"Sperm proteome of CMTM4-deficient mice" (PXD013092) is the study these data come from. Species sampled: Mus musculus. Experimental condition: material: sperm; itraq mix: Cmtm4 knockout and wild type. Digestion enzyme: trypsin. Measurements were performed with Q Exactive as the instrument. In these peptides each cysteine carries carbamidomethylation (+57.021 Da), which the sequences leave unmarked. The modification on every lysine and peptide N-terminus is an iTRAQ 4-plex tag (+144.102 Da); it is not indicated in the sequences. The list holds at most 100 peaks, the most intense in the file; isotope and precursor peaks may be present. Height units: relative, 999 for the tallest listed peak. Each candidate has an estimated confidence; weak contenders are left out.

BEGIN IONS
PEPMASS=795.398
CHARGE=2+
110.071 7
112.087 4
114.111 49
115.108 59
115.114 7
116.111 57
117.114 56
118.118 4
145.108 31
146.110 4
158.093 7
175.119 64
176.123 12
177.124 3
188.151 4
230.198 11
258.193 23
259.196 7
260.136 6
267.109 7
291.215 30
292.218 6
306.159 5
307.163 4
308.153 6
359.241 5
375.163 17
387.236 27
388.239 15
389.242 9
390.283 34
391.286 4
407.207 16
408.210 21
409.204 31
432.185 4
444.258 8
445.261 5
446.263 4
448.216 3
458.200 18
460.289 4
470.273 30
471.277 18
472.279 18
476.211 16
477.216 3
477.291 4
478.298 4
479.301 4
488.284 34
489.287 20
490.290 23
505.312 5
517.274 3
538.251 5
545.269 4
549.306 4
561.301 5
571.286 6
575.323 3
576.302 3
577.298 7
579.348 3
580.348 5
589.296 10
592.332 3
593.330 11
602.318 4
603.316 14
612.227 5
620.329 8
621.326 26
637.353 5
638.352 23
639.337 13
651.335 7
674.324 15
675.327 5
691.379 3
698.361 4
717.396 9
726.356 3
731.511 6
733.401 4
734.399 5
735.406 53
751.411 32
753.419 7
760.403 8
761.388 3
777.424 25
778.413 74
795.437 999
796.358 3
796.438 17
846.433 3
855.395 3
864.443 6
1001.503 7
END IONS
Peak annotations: 115.108 is reporter, 116.111 is reporter, 117.114 is reporter, 735.406 is y5, 114.111 is reporter, 488.284 is y3-NH3, 390.283 is y2, 145.108 is tag ion, 291.215 is y1, 489.287 is y3-NH3 13C, 458.200 is b3-H2O, 375.163 is b2, 476.211 is b3, 589.296 is b4, 717.396 is y5-H2O, 115.114 is reporter, 1001.503 is y7, 110.071 is imm H, 292.218 is y1 13C, 571.286 is b4-H2O, 260.136 is b1, 864.443 is y6, 505.312 is y3, 561.301 is a4, 698.361 is a5, 146.110 is tag ion 13C, 391.286 is y2 13C, 118.118 is reporter 13C, 726.356 is b5, 448.216 is a3, 477.216 is b3 13C, 855.395 is b6, 846.433 is y6-H2O
Potential peptides:
1. DDTLHETEDVK - 99%
Theoretical neutral mass: 1588.7824 Da; Matched intensity: 25%; Bonds covered: 9 of 10; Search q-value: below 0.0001; From protein: Cytochrome b-c1 complex subunit 7 (Uqcrb, Q9D855); Protein's organism: Mus musculus; Observed mass: 1588.781 Da; Residues whose order the peaks leave open: T7-E8